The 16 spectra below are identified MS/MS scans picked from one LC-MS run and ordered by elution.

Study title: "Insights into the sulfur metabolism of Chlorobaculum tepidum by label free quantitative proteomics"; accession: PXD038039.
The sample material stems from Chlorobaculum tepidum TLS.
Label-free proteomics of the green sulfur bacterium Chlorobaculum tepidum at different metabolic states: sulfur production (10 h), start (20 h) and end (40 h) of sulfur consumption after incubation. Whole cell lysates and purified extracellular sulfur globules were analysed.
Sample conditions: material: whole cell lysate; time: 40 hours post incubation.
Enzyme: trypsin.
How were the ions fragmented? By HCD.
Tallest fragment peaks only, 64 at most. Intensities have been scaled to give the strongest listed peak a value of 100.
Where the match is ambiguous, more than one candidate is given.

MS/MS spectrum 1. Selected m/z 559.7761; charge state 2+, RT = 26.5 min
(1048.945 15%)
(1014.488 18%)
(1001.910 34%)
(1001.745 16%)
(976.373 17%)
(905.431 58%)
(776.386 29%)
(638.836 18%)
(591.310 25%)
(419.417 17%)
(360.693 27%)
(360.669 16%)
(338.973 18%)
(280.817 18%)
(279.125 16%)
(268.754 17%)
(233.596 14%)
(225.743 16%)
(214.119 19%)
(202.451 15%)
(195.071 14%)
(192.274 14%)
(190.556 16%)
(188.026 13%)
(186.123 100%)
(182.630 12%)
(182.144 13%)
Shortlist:
1. NVENATSNAAK [0.90]
Fragment assignments: a2+ at 186.123; y9+ at 905.431; y8+ at 776.386; y6+ at 591.310; b2+ at 214.119

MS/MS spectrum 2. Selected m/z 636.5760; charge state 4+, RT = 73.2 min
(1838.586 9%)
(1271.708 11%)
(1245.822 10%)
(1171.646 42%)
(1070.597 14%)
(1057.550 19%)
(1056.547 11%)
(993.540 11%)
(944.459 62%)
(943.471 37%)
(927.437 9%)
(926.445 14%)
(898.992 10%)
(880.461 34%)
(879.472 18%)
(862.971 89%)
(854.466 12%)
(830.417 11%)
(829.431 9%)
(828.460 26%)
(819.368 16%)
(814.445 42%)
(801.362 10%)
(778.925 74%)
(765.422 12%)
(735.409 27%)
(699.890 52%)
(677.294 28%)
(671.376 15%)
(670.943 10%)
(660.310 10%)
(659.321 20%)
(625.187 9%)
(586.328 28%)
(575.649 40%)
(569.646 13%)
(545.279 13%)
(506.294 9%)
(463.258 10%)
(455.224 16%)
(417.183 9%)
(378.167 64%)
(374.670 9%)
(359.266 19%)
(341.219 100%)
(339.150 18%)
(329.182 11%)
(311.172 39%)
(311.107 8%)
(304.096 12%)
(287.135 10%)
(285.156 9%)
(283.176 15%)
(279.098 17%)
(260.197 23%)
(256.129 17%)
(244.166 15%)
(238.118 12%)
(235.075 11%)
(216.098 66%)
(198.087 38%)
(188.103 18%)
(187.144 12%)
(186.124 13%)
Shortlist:
1. M[+15.9949]SSLGQGAAPASAGAVTGGKPREEGLK [0.90]
Fragment assignments: y18++ at 862.971; y16++ at 778.925; int SAG at 216.098; y14++ at 699.890; y17++ at 814.445; y11+ at 1171.646; y18+++ at 575.649; int AAPA at 311.172; int SAG-H2O at 198.087; y11++ at 586.328; b7+ at 677.294; y15++ at 735.409; y7+ at 828.460; y2+ at 260.197; int PAS at 256.129; int PASAGA at 455.224; b9+ at 819.368; int GKP at 283.176; y13++ at 671.376; y10+ at 1070.597; int PAS-H2O at 238.118; b3-H2O+ at 304.096; b2+ at 235.075; int GAVT at 329.182; int ASAG at 287.135; b9-H2O+ at 801.362; b4-H2O+ at 417.183

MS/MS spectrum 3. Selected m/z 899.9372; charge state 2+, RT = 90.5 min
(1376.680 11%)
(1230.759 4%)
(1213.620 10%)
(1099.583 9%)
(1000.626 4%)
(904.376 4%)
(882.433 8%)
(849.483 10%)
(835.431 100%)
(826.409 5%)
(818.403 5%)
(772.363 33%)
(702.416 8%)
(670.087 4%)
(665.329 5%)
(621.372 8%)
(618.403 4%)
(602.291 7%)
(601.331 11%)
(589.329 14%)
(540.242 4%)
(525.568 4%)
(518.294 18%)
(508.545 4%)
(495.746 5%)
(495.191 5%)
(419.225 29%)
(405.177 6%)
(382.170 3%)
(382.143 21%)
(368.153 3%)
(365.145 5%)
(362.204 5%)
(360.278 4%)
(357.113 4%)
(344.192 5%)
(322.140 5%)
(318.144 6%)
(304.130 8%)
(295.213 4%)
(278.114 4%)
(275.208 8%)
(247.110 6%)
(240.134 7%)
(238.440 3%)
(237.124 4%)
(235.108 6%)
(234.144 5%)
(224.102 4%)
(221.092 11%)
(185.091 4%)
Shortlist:
1. YGTTYNSYFINAEKK [0.98]
Fragment assignments: y5+ at 589.329; b2+ at 221.092; y11+ at 1376.680; y10+ at 1213.620; y7+ at 849.483; y9+ at 1099.583; b3-H2O+ at 304.130; y2+ at 275.208; y6+ at 702.416; b4-H2O+ at 405.177; int YNS at 365.145; y14++ at 818.403; b3+ at 322.140

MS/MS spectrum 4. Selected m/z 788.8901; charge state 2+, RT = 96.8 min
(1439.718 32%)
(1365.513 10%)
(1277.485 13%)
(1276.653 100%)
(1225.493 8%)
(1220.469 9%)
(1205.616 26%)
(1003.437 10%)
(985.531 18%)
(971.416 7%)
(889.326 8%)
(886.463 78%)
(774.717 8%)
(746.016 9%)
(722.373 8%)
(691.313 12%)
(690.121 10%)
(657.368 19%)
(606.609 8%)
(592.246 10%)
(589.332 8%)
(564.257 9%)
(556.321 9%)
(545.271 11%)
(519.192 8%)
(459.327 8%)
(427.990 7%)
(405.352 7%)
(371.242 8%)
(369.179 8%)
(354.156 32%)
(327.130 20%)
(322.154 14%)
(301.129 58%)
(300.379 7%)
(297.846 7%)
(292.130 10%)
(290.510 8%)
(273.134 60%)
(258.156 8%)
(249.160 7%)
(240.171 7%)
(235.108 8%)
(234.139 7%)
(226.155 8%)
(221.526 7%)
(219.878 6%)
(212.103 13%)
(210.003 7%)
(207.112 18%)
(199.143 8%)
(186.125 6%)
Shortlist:
1. HYAGYVPAEALTER [0.90]
Fragment assignments: y12+ at 1276.653; y8+ at 886.463; a2+ at 273.134; b2+ at 301.129; y13+ at 1439.718; b3-H2O+ at 354.156; y11+ at 1205.616; y9+ at 985.531; int YA-CO at 207.112; b6+ at 691.313; b5+ at 592.246; int YAG at 292.130; a5+ at 564.257; y5+ at 589.332; int YA at 235.108; int PAEA at 369.179

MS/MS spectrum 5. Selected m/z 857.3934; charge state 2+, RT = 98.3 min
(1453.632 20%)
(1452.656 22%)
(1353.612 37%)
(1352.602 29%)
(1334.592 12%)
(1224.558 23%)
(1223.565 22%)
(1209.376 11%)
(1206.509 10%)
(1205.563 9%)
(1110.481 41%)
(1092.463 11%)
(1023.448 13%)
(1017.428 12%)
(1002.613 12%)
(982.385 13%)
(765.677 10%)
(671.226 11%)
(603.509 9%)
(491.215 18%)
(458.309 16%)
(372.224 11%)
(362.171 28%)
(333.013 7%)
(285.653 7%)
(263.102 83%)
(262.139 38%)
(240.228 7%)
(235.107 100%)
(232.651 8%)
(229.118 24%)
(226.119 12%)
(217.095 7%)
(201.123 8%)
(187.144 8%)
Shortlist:
1. DFVELSGDRNFGDDK [0.90]
Fragment assignments: a2+ at 235.107; b2+ at 263.102; y10+ at 1110.481; y2+ at 262.139; y12+ M+1 at 1353.612; y12+ at 1352.602; b3+ at 362.171; int VE at 229.118; y11+ at 1223.565; b4+ at 491.215; y9+ at 1023.448; y12-H2O+ at 1334.592; y10-H2O+ at 1092.463; y11-H2O+ at 1205.563; int LS at 201.123

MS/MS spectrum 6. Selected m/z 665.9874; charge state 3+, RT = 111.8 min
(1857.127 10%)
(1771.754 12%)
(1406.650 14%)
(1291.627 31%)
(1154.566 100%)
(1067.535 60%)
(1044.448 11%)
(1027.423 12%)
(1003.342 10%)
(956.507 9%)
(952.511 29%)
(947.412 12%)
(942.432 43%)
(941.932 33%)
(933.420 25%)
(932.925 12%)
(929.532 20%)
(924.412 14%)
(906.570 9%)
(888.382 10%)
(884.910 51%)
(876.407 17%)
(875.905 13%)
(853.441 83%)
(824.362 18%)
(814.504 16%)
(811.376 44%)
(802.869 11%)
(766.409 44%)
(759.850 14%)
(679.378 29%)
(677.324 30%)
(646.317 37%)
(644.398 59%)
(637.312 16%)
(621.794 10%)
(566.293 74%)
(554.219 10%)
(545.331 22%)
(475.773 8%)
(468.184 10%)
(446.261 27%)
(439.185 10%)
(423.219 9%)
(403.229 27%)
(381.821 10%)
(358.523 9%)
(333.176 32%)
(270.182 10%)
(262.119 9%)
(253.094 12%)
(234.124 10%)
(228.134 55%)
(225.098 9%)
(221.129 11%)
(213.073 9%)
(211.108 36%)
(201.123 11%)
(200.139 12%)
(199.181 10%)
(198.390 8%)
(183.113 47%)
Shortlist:
1. LNFSQDHSDVSSLYLDR [0.99]
Fragment assignments: y10+ at 1154.566; y7+ at 853.441; y4+ at 566.293; y9+ at 1067.535; b2+ at 228.134; y15++ at 884.910; int SL-H2O at 183.113; y6+ at 766.409; y14++ at 811.376; y16++ M+1 at 942.432; y11++ at 646.317; b2-NH3+ at 211.108; y16++ at 941.932; y11+ at 1291.627; y5+ at 679.378; y8+ at 952.511; y3+ at 403.229; y16-NH3++ at 933.420; b7-H2O+ at 824.362; y15-H2O++ M+1 at 876.407; y11-H2O++ at 637.312; y12+ at 1406.650; y15-H2O++ at 875.905; y16-H2O++ at 932.925; a2+ at 200.139; int DH at 253.094; y14-NH3++ at 802.869; int SL at 201.123; int SQDH at 468.184; int NF-CO at 234.124; int NF at 262.119; int HS at 225.098
Further peaks fit a co-eluting peptide: YRLEDM[+15.9949]ENDGIVVLGEK, 3+, precursor 665.99. Ions: y3+ at 333.176; y4+ at 446.261; y5+ at 545.331; y6+ at 644.398; b5+ at 677.324; y8+ at 814.504; y9+ at 929.532

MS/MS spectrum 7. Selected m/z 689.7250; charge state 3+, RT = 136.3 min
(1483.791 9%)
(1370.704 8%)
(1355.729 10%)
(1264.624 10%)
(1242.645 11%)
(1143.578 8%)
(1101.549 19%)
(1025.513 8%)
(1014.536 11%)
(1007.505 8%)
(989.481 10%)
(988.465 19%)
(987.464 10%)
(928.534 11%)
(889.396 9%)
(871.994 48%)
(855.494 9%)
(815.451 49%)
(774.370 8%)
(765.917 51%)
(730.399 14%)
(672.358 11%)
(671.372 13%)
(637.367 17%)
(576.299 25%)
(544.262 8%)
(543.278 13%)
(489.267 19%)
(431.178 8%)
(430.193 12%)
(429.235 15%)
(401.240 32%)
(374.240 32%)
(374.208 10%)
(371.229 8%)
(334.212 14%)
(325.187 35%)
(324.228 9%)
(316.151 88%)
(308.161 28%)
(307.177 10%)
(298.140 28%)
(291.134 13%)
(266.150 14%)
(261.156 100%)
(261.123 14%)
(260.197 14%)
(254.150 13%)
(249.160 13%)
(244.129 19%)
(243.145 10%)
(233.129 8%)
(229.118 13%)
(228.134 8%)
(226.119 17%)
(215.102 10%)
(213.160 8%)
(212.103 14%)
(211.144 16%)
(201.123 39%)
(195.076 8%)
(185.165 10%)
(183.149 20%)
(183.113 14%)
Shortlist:
1. NPILVAADVYRPAAVEQLK [0.90]
Fragment assignments: y14++ at 765.917; y15++ at 815.451; y16++ at 871.994; b3+ at 325.187; b3-NH3+ at 308.161; y11++ at 637.367; y13++ at 730.399; y2+ at 260.197; b2+ at 212.103; y17++ at 928.534; b3-H2O+ at 307.177; y8+ at 855.494; int PIL at 324.228; b2-NH3+ at 195.076; y3-NH3+ at 371.229

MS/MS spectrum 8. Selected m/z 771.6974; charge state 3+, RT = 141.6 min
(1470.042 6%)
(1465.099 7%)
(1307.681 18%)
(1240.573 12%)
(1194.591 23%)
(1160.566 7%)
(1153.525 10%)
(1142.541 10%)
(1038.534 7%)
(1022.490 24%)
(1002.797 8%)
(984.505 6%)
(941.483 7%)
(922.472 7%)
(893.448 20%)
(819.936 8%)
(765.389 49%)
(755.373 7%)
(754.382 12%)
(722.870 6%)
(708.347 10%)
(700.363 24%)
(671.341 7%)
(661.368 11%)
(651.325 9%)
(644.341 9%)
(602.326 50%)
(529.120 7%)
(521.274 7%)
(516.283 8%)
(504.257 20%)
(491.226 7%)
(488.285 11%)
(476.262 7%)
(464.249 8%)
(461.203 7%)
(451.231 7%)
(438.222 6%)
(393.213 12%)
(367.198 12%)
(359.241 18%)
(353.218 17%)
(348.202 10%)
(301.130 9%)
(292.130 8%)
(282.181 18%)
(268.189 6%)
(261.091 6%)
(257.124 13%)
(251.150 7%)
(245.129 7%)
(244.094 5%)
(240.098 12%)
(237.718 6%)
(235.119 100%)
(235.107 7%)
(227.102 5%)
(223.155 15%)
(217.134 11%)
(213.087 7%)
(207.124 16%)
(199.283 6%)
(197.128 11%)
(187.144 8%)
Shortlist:
1. SKGNVVDPFESMEQYGADAIR [0.90]
Fragment assignments: y6+ at 602.326; y7+ at 765.389; b7+ at 700.363; y9+ at 1022.490; y8+ at 893.448; y3+ at 359.241; y11+ at 1240.573; b11-H2O+ at 1142.541; y10+ at 1153.525; int YGA at 292.130; b11+ at 1160.566; int PFES at 461.203; y8-H2O++ at 438.222; int GAD at 244.094

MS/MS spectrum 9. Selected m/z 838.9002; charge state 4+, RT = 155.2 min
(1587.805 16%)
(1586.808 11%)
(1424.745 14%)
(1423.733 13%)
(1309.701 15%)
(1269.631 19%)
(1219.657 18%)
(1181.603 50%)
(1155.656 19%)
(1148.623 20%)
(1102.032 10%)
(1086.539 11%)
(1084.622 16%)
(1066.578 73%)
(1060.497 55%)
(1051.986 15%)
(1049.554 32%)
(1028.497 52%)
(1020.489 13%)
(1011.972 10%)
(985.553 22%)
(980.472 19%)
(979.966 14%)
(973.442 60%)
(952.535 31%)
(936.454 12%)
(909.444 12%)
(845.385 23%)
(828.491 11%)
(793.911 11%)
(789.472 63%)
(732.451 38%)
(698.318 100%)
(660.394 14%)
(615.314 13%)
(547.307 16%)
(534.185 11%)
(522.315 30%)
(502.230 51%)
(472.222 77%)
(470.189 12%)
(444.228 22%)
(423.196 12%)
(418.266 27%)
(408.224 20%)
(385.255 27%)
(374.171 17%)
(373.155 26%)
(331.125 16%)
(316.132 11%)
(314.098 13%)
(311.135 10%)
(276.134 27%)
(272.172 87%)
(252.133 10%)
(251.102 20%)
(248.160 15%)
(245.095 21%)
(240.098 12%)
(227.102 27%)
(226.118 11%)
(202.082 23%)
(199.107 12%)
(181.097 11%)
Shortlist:
1. M[+15.9949]PAGVPEFQIFPSM[+15.9949]SDYNKDNYGPIHIPR [0.98]
Fragment assignments: b7+ at 698.318; y2+ at 272.172; b5+ at 472.222; y9+ at 1066.578; y7+ at 789.472; b9+ at 973.442; y18++ at 1060.497; y18-CH4SO++ at 1028.497; int PEFQ at 502.230; y10+ at 1181.603; y6+ at 732.451; y9-NH3+ at 1049.554; y8+ at 952.535; y4+ at 522.315; y3+ at 385.255; int FQ at 276.134; int PE at 227.102; b4+ at 373.155; b8+ at 845.385; a5+ at 444.228; b2+ at 245.095; b5-CH4SO+ at 408.224; y17-CH4SO++ M+1 at 980.472; int PEF at 374.171; y13+ M+1 at 1587.805; y18-NH3++ at 1051.986; y11+ at 1309.701; y17-CH4SO++ at 979.966; y12+ M+1 at 1424.745; y12+ at 1423.733; int PEFQI at 615.314; int PE-CO at 199.107; b9-CH4SO+ at 909.444; y13++ at 793.911; y13+ at 1586.808; int PSM[+15.9949]SD at 534.185; int PAG at 226.118; b2-CH4SO+ at 181.097; b3+ at 316.132; y17++ at 1011.972; b3-CH4SO+ at 252.133

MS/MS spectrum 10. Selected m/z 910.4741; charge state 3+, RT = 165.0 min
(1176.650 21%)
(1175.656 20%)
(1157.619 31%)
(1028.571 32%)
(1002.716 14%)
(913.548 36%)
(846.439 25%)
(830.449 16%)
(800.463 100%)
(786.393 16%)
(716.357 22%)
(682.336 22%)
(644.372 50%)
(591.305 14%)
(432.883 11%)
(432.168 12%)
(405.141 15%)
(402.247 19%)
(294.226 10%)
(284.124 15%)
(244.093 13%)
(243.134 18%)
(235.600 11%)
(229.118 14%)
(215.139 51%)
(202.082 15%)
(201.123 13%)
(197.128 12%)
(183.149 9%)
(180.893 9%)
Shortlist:
1. ELATSNEIKGDVTTLEDLGVIENLR [0.90]
Fragment assignments: y7+ at 800.463; a2+ at 215.139; y5+ at 644.372; y8+ at 913.548; y9+ at 1028.571; y10+ at 1157.619; y3+ at 402.247; b2+ at 243.134; int SN at 202.082; int DL at 229.118; int VT at 201.123; int NE at 244.093

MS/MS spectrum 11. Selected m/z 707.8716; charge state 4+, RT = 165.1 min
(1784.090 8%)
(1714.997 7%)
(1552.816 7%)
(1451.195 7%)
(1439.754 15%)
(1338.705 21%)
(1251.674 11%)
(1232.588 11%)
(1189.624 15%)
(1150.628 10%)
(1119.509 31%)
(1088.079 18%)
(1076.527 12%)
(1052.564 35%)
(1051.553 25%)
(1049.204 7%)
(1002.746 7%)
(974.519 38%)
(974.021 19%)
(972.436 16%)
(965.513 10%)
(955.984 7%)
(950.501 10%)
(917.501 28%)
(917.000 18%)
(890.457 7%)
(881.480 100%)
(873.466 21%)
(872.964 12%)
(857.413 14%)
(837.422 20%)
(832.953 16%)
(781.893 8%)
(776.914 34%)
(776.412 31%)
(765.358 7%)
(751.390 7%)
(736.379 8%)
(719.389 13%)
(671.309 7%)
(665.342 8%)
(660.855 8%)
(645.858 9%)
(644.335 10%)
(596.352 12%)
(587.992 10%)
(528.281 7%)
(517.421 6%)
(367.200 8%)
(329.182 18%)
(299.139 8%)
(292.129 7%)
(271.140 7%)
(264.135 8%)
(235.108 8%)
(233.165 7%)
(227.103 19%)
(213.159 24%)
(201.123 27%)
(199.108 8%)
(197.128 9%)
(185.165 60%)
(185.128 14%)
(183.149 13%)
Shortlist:
1. SIQYYAGVNAPINFNGLVRHYYLR [0.90]
Fragment assignments: y14++ at 881.480; y16++ M+1 at 974.519; y12++ M+1 at 776.914; y12++ at 776.412; y15++ M+1 at 917.501; b2+ at 201.123; y14-NH3++ M+1 at 873.466; y16++ at 974.021; y15++ at 917.000; b3+ at 329.182; y13++ at 832.953; y11++ at 719.389; y14-NH3++ at 872.964; y16-NH3++ at 965.513; y14+++ at 587.992; y10++ at 645.858; y6-NH3+ at 890.457; b7-H2O+ at 765.358; y5+ at 751.390; int GVN at 271.140; int YAG at 292.129
Further peaks fit a co-eluting peptide: ALIFDSVFDAYR, 2+, precursor 708.86. Ions: b2+ at 185.128; y7+ at 857.413; y8+ at 972.436; y9+ at 1119.509; y10+ at 1232.588

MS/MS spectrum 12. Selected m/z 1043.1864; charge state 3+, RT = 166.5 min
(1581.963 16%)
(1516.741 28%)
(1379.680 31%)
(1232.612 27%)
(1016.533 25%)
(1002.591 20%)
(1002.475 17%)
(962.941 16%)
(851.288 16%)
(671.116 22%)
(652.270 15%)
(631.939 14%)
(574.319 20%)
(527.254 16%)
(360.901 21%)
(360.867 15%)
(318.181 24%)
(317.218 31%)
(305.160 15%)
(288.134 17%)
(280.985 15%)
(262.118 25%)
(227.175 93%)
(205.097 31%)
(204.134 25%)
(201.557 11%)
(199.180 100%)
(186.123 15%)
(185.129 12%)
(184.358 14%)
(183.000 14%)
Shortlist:
1. LLIGFGAGSSYFNANVHFTDSLNQQELGK [0.90]
Fragment assignments: a2+ at 199.180; b2+ at 227.175; y12+ at 1379.680; int GF at 205.097; y3+ at 317.218; y13+ at 1516.741; y11+ at 1232.612; int FN at 262.118; y9+ at 1016.533; y2+ at 204.134; int IGF at 318.181; y5+ at 574.319; y2-H2O+ at 186.123

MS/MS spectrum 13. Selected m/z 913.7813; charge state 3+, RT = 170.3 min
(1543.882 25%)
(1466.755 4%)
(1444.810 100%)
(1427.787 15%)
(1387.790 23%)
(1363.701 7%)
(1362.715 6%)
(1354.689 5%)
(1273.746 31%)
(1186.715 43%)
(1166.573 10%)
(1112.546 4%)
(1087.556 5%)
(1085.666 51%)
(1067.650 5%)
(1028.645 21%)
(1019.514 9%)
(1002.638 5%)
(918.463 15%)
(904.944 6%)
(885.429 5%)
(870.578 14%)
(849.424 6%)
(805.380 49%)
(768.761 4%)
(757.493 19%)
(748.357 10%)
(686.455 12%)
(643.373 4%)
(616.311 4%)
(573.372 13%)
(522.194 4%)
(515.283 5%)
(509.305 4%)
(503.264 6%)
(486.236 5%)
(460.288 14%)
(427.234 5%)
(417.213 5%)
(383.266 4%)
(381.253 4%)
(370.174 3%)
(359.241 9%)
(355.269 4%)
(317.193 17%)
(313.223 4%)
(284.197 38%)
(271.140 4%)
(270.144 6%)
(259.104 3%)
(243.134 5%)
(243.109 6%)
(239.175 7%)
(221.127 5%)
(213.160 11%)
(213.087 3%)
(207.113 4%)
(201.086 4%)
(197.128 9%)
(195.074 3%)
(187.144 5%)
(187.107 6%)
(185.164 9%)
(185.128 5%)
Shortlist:
1. SVTFSYLAETDYPVFTLGGSTADAAR [0.90]
Fragment assignments: y9+ at 805.380; y3+ at 317.193; y10+ at 918.463; y8+ at 748.357; y12+ at 1166.573; y11+ at 1019.514; y14+ at 1362.715; b2+ at 187.107; y5+ at 503.264; b3-H2O+ at 270.144; b4-H2O+ at 417.213; y5-NH3+ at 486.236

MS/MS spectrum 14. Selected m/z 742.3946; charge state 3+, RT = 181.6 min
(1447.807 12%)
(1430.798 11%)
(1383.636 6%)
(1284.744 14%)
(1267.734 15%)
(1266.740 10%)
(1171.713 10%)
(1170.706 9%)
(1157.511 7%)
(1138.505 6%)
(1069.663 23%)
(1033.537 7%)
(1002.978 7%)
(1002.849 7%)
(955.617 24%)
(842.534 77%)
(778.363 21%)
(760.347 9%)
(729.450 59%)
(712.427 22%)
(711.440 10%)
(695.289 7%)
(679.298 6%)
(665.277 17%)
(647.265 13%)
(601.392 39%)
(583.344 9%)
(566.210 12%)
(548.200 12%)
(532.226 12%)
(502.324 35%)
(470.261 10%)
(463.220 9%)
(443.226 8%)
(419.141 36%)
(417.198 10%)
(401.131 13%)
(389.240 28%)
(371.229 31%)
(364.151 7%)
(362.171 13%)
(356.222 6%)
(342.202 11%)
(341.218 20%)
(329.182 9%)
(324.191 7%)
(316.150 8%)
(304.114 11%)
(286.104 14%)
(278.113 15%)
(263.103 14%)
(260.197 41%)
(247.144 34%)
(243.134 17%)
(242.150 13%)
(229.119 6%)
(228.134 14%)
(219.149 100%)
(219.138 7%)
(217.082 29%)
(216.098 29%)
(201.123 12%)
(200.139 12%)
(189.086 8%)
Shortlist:
1. VFDTSDIYNTNLLQVLELK [0.99]
Fragment assignments: a2+ at 219.149; y7+ at 842.534; y6+ at 729.450; y2+ at 260.197; y5+ at 601.392; int DTSD at 419.141; y4+ at 502.324; b2+ at 247.144; y3-H2O+ at 371.229; int NT at 216.098; int DT at 217.082; y3+ at 389.240; y8+ at 955.617; y9+ at 1069.663; y6-NH3+ at 712.427; b7+ at 778.363; int NLL at 341.218; b6+ at 665.277; int LE at 243.134; int YN at 278.113; y11-NH3+ at 1267.734; y11+ at 1284.744; int NL at 228.134; int DTS-H2O at 286.104; int FD at 263.103; int LQ at 242.150; b6-H2O+ at 647.265; b3+ at 362.171; int DI-CO at 201.123; int NL-CO at 200.139; y12+ at 1447.807; y12-NH3+ at 1430.798; int VLE at 342.202; int DTS at 304.114; y6-H2O+ at 711.440; int TSDI at 417.198; int QVLE at 470.261; y10+ M+1 at 1171.713; y11-H2O+ at 1266.740; b7-H2O+ at 760.347; y10+ at 1170.706; b4+ at 463.220; int TNL at 329.182; int TS at 189.086; int SDI at 316.150; int NTNL at 443.226; int FDT at 364.151; int VLE-H2O at 324.191; y6-H2O++ at 356.222; b12+ at 1383.636; int DI at 229.119; b10-H2O+ at 1138.505

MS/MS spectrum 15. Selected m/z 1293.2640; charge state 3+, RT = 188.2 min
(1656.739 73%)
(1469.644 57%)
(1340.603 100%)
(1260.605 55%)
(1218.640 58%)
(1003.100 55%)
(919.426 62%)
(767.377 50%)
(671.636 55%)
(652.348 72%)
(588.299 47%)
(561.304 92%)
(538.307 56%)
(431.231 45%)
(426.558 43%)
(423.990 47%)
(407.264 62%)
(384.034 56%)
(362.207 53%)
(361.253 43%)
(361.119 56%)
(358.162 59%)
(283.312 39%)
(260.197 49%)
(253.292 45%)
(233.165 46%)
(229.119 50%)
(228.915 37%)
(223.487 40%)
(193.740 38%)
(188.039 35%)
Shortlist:
1. LFTQAPGTYGSQIDELVEDSAWESEEDLDNMFIK [0.90]
Fragment assignments: y11+ at 1340.603; b5+ at 561.304; y5+ at 652.348; y3+ at 407.264; int IDE at 358.162; y12+ at 1469.644; int DNM at 361.119; y4+ at 538.307; b3+ at 362.207; y6+ at 767.377; y2+ at 260.197; a2+ at 233.165

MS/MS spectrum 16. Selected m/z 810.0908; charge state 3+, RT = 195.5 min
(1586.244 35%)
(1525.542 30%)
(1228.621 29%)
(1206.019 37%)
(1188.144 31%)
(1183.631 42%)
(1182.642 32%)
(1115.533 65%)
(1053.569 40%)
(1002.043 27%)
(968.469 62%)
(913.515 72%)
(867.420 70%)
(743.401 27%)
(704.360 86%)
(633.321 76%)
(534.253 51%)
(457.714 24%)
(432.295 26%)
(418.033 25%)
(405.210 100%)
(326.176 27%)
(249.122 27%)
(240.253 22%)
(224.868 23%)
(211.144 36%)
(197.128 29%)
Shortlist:
1. VPLIGFSGAAWTLFTYAVEGGGSK [0.90]
Fragment assignments: y5+ at 405.210; y8+ at 704.360; y7+ at 633.321; b10+ at 913.515; y9+ at 867.420; y11+ at 1115.533; y10+ at 968.469; y6+ at 534.253; int PL at 211.144; b12-H2O+ at 1182.642; y12+ at 1228.621; b2+ at 197.128; int FT at 249.122